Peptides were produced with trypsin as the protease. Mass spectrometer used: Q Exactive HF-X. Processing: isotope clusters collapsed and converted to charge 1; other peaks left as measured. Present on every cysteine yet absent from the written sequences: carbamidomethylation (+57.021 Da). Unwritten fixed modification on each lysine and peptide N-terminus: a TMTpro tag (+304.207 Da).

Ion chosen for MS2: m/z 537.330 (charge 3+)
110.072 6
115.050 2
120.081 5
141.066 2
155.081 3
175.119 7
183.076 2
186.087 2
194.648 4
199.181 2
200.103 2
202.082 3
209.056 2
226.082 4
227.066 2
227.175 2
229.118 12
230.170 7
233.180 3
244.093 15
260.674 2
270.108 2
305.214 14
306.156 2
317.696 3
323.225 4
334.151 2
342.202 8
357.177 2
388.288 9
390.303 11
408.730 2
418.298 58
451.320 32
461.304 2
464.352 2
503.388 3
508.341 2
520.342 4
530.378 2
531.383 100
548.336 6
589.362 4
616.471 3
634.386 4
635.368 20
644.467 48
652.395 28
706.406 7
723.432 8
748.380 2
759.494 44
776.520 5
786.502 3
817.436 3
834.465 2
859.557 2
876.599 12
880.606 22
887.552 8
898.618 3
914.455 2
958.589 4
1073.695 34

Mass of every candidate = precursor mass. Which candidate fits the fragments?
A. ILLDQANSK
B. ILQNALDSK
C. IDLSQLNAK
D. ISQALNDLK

Choice A, ILLDQANSK. Tally of matched b and y ions: 9 for A, 3 for B, 2 for C and 2 for D.

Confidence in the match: secure
Interpreted peaks: {"b2": 531.383, "b1": 418.298, "b3": 644.467, "b4": 759.494, "y1": 451.320, "y3": 652.395, "y3-NH3": 635.368, "internal DQ": 244.093, "whole tag": 305.214, "internal LD": 229.118, "a1": 390.303, "b5": 887.552, "y4": 723.432, "internal LLD": 342.202, "y4-NH3": 706.406, "b6": 958.589, "y2-H2O": 520.342, "y3-H2O": 634.386, "a3": 616.471, "y3-H2O²⁺": 317.696, "a2": 503.388, "internal NS": 202.082, "internal LL-CO": 199.181, "internal LDQ": 357.177, "internal LL": 227.175, "internal AN": 186.087, "a5": 859.557, "internal QA": 200.103, "y5-NH3": 834.465, "y2-H2O²⁺": 260.674}